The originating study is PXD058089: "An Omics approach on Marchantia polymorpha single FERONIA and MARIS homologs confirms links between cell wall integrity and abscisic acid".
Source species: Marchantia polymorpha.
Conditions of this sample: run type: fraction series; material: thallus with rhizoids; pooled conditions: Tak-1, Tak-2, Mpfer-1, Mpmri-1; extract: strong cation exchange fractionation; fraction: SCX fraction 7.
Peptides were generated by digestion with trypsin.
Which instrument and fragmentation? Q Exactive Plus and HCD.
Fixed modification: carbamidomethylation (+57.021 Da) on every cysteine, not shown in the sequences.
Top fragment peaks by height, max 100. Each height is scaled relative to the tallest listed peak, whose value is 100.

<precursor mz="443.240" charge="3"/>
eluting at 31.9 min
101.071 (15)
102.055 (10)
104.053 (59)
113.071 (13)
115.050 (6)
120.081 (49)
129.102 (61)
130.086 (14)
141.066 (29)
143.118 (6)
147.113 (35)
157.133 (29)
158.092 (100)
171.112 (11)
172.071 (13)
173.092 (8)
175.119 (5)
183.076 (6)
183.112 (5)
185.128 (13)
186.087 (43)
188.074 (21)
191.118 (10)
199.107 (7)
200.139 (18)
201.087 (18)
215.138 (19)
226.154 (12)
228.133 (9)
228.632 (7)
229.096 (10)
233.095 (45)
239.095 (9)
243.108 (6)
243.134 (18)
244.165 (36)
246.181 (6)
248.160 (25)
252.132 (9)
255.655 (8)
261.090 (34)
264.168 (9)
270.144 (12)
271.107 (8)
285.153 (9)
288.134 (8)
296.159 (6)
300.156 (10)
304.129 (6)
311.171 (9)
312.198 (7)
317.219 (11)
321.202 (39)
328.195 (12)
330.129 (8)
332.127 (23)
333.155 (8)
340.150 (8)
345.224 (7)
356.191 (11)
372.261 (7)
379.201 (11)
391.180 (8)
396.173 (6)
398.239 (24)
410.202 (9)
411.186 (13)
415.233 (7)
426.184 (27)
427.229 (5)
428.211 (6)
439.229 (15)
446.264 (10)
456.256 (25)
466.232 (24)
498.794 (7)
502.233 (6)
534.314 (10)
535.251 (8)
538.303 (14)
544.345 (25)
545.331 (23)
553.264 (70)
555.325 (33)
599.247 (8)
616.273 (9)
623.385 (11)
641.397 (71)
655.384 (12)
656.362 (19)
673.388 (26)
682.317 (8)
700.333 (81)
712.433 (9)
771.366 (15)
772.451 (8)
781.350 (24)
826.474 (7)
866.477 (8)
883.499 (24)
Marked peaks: {"y1+": 147.113, "y2+": 244.165, "y3+": 372.261, "y5+": 544.345, "y6+": 641.397, "y6++": 321.202, "y7+": 712.433, "y8+": 826.474, "y9+": 883.499, "y10++": 498.794, "y11++": 534.314, "b2+": 261.090, "b3+": 332.127, "b5+": 502.233, "b6+": 616.273, "y1-H2O+": 129.102, "y1-NH3+": 130.086, "y2-H2O+": 226.154, "y6-H2O+": 623.385, "y6-H2O++": 312.198, "y9-NH3+": 866.477, "b6-NH3+": 599.247, "a2+": 233.095, "a3+": 304.129, "int GNA": 243.108, "int APT-H2O": 252.132, "int APT": 270.144, "int LGN": 285.153, "int ALGN": 356.191, "int PTAK": 398.239, "imm E": 102.055, "imm M": 104.053}
Ranking:
1) MEALGNAPTAKPK: confident
Modified residues: none
Formula: C57H98N16O18S
Observed mass: 1326.698 Da
Order not shown by the fragments: M1-E2, T9-A10
Likely interfering peptide: KAQQVVQVEAVK, charge 3, m/z 442.93; its peaks: b2+ 200.139, y2+ 246.181, y3+ 317.219, b3+ 328.195, b4+ 456.256, y5+ 545.331, b5+ 555.325, y6+ 673.388, y7+ 772.451